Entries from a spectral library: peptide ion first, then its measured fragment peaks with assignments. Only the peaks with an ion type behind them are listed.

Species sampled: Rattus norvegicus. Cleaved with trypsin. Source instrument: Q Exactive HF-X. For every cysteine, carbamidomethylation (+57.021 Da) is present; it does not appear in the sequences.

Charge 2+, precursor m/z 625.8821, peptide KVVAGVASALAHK
110.07 44 immonium H
129.10 100 y1-H2O
147.11 15 y1
210.16 12 b2-H2O
266.16 23 y2-H2O
284.17 36 y2
327.24 16 b3
337.20 37 y3-H2O
355.21 17 y3
853.49 20 y9
924.52 12 y10
1023.59 26 y11
P(correct): 99%

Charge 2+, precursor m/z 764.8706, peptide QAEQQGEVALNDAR
172.11 24 a2
182.09 29 b2-H2O
183.08 22 b2-NH3
200.10 23 b2
240.10 24 internal EQ-H2O
246.16 100 y2
258.11 22 internal EQ
311.14 13 b3-H2O
312.12 31 b3-NH3
329.15 33 b3
439.19 16 b4-H2O
475.22 24 y4
588.31 32 y5
659.35 48 y6
755.87 12 parent-H2O²⁺
758.41 35 y7
887.46 14 y8
944.48 67 y9
1072.53 26 y10
P(correct): 99%